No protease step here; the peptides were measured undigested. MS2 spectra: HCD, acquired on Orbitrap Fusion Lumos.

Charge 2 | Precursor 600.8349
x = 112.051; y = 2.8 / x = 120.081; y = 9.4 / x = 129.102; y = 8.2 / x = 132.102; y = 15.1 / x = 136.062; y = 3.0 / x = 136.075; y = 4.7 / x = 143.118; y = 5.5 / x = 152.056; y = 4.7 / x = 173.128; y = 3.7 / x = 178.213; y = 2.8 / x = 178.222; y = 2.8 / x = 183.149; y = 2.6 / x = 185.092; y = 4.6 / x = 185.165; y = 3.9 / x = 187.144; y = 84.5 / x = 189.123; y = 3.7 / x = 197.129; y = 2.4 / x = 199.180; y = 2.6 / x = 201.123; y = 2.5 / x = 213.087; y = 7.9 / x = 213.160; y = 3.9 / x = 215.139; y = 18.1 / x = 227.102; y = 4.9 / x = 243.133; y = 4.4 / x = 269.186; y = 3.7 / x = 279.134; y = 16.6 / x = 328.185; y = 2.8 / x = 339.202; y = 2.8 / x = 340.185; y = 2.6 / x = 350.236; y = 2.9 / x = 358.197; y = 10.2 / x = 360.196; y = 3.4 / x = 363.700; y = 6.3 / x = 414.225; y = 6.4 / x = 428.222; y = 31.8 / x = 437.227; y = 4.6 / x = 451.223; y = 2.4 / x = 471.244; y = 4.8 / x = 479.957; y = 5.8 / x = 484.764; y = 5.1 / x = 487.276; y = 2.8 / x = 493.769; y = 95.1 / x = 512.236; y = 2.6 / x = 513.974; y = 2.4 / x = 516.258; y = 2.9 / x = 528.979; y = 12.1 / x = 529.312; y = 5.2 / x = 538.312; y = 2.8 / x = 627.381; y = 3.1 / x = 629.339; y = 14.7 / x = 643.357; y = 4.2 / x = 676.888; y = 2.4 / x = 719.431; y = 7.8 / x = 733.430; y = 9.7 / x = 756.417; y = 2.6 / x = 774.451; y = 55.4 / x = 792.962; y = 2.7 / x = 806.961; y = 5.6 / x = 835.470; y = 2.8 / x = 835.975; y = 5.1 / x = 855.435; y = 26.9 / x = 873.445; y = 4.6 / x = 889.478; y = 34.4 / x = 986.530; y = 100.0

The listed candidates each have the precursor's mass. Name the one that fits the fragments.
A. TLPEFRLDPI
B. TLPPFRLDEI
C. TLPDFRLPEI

It's C: TLPDFRLPEI.

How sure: firm
What each peak is: 120.081 -> imm(F), 132.102 -> y1, 185.092 -> internal PD-CO, 187.144 -> a2, 197.129 -> b2-H2O, 213.087 -> internal PD, 215.139 -> b2, 227.102 -> internal PE, 243.133 -> y2-H2O, 340.185 -> y3-H2O, 358.197 -> y3, 484.764 -> y8-H2O++, 493.769 -> y8++, 516.258 -> internal PDFR, 627.381 -> y5, 629.339 -> internal PDFRL, 774.451 -> y6, 889.478 -> y7, 986.530 -> y8